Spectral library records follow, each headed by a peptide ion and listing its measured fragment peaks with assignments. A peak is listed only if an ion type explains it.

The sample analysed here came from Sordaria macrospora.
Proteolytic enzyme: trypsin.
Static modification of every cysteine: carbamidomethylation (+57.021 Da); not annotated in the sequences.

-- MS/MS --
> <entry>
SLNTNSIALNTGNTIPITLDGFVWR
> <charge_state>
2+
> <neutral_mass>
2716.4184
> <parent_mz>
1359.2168
	201.123 1 "b_2"
	216.098 4 "int(NT)"
	315.167 2 "b_3"
	361.198 6 "y_2"
	398.200 2 "b_4-18"
	416.213 2 "b_4"
	460.266 4 "y_3"
	512.247 2 "b_5-18"
	530.259 2 "b_5"
	599.275 3 "b_6-18"
	600.267 2 "b_6-17"
	617.289 3 "b_6"
	664.359 33 "y_5"
	712.363 2 "b_7-18"
	713.351 2 "b_7-17"
	779.385 8 "y_6"
	783.394 3 "b_8-18"
	784.390 4 "b_8-17"
	801.404 2 "b_8"
	892.464 4 "y_7"
	896.480 2 "b_9-18"
	897.472 4 "b_9-17"
	914.493 2 "b_9"
	993.515 13 "y_8"
	1203.652 100 "y_10"
	1316.734 5 "y_11"
	1417.776 6 "y_12"
	1588.848 13 "y_14"
	1689.897 10 "y_15"
	1803.942 16 "y_16"
	1917.021 12 "y_17"
	1970.045 2 "y_18-18"
	1988.055 18 "y_18"
	2101.142 3 "y_19"
	2188.163 2 "y_20"
Chance of being right: 0.99

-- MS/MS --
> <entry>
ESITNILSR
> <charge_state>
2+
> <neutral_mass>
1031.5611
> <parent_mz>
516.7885
	74.061 5 "immonium T"
	84.045 3 "immonium E-18"
	86.097 89 "immonium L/I"
	102.055 8 "a_1"
	173.129 6 "int(SI-28)"
	175.119 15 "y_1"
	187.144 7 "int(IT-28)"
	189.087 11 "a_2"
	197.128 1 "int(IT-18)"
	198.087 2 "int(TN-18)"
	199.071 20 "b_2-18"
	201.123 2 "int(SI)"
	215.139 6 "int(IT)"
	216.098 11 "int(TN)"
	217.081 14 "b_2"
	245.124 4 "y_2-17"
	262.151 32 "y_2"
	312.155 14 "b_3-18"
	329.182 6 "int(ITN)"
	357.222 1 "y_3-18"
	358.208 3 "y_3-17"
	375.235 58 "y_3"
	413.202 15 "b_4-18"
	442.264 2 "int(ITNI)"
	488.318 38 "y_4"
	527.250 5 "b_5-18"
	584.350 1 "y_5-18"
	585.331 7 "y_5-17"
	602.362 65 "y_5"
	640.329 6 "b_6-18"
	685.394 4 "y_6-18"
	686.383 10 "y_6-17"
	703.409 100 "y_6"
	816.491 19 "y_7"
	903.522 4 "y_8"
Chance of being right: 0.99

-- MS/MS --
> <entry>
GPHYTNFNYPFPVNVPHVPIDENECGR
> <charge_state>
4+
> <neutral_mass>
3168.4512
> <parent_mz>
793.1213
	235.118 19 "int(PH)"
	245.128 18 "int(PF)"
	311.171 35 "int(PVN)"
	334.185 11 "int(VPH)"
	392.170 3 "y_3"
	410.239 23 "int(PVNV)"
	427.210 2 "a_4"
	455.205 4 "b_4"
	507.293 3 "int(PVNVP)"
	545.237 3 "y_9^2+"
	555.289 4 "int(PFPVN)"
	596.261 2 "b_10^2+"
	635.252 9 "y_5"
	654.356 15 "int(PFPVNV)"
	670.292 6 "b_6"
	764.304 13 "y_6"
	817.362 13 "b_7"
	879.317 10 "y_7"
	914.369 3 "b_8-17"
	916.428 10 "y_16^2+"
	931.404 35 "b_8"
	992.408 2 "y_8"
	1038.501 3 "y_18^2+"
	1066.476 3 "a_9"
	1076.453 3 "b_9-18"
	1077.440 14 "b_9-17"
	1089.464 97 "y_9"
	1094.461 17 "b_9"
	1188.513 7 "y_10"
	1422.639 100 "y_12"
Chance of being right: 0.99

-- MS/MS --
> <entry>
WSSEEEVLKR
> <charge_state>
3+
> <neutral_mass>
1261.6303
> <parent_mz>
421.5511
	102.055 33 "immonium E"
	147.076 9 "int(SS-28)"
	157.060 6 "int(SS-18)"
	159.092 100 "immonium W"
	175.071 9 "int(SS)"
	175.119 30 "y_1"
	189.087 11 "int(SE-28)"
	199.071 5 "int(SE-18)"
	208.652 5 "y_3^2+"
	217.082 13 "int(SE)"
	231.098 2 "int(EE-28)"
	241.081 8 "int(EE-18)"
	242.187 2 "int(LK)"
	258.187 6 "y_4^2+"
	259.093 11 "int(EE)"
	286.103 11 "int(SSE-18)"
	286.189 4 "y_2-17"
	303.214 22 "y_2"
	304.113 2 "int(SSE)"
	313.704 7 "y_5-18^2+"
	322.709 5 "y_5^2+"
	346.123 5 "int(SEE)"
	378.223 10 "y_6-18^2+"
	387.228 8 "y_6^2+"
	399.270 2 "y_3-17"
	415.875 10 "p-17^3+"
	416.298 62 "y_3"
	433.153 2 "int(SSEE)"
	442.745 18 "y_7-18^2+"
	495.267 21 "y_8^2+"
	515.366 43 "y_4"
	529.777 7 "y_9-18^2+"
	538.783 30 "y_9^2+"
	626.400 4 "y_5-18"
	644.411 42 "y_5"
	755.435 7 "y_6-18"
	773.453 49 "y_6"
	884.477 6 "y_7-18"
Chance of being right: 0.99

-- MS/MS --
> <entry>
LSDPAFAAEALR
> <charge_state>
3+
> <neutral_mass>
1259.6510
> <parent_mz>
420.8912
	102.055 9 "immonium E"
	115.087 12 "int(AA-28)"
	120.081 81 "immonium F"
	141.102 8 "int(PA-28)"
	143.081 7 "int(AA)"
	158.092 5 "y_1-17"
	169.097 24 "int(PA)"
	173.092 9 "int(AE-28)"
	173.128 3 "a_2"
	175.119 30 "y_1"
	191.118 6 "int(AF-28)"
	201.087 10 "int(AE)"
	201.122 3 "b_2"
	213.086 4 "int(DP)"
	219.112 6 "int(AF)"
	271.177 7 "y_2-17"
	272.124 8 "int(AAE)"
	284.124 10 "int(DPA)"
	288.202 10 "y_2"
	298.140 5 "b_3-18"
	300.119 3 "int(SDP)"
	316.165 24 "int(PAF)"
	342.214 5 "y_3-17"
	343.162 2 "int(AAEA)"
	359.240 51 "y_3"
	371.156 7 "int(SDPA)"
	387.200 9 "int(PAFA)"
	413.202 8 "b_4"
	456.245 7 "a_5"
	466.232 5 "b_5-18"
	470.273 8 "y_4-18"
	484.240 35 "b_5"
	488.282 77 "y_4"
	541.309 3 "y_5-18"
	542.295 3 "y_5-17"
	559.321 100 "y_5"
	603.312 3 "a_6"
	613.298 8 "b_6-18"
	630.357 58 "y_6"
	631.304 31 "b_6"
	684.334 4 "b_7-18"
	702.349 12 "b_7"
	777.424 23 "y_7"
	848.461 7 "y_8"
Chance of being right: 0.99

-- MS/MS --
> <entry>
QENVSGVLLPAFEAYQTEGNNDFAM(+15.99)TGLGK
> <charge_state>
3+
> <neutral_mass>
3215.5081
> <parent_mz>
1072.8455
	258.109 17 "b_2"
	277.118 15 "int(FE)"
	292.129 13 "int(YQ)"
	316.165 22 "int(PAF)"
	317.219 14 "y_3"
	348.155 19 "int(AFE)"
	355.123 25 "b_3-17"
	357.214 11 "y_4-17"
	372.150 21 "b_3"
	374.240 48 "y_4"
	445.208 71 "int(PAFE)"
	453.210 10 "b_4-18"
	454.193 34 "b_4-17"
	471.218 20 "b_4"
	475.287 57 "y_5"
	516.245 49 "int(PAFEA)"
	598.248 12 "b_6-17"
	622.323 37 "y_6"
	629.359 19 "y_7-64"
	679.306 40 "int(PAFEAY)"
	693.361 46 "y_7"
	696.335 20 "b_7-18"
	697.312 47 "b_7-17"
	714.342 31 "b_7"
	809.417 16 "b_8-18"
	827.424 57 "b_8"
	840.429 37 "y_8"
	922.500 27 "b_9-18"
	923.491 66 "b_9-17"
	940.510 100 "b_9"
	955.451 23 "y_9"
	1005.493 9 "y_10-64"
	1069.503 19 "y_10"
	1176.563 33 "y_12-64"
	1183.539 20 "y_11"
	1240.562 93 "y_12"
	1305.600 10 "y_13-64"
	1352.576 15 "y_13-17"
	1369.604 54 "y_13"
	1406.659 27 "y_14-64"
	1470.645 57 "y_14"
	1581.688 28 "y_15-17"
	2259.997 25 "y_21-17"
Chance of being right: 0.99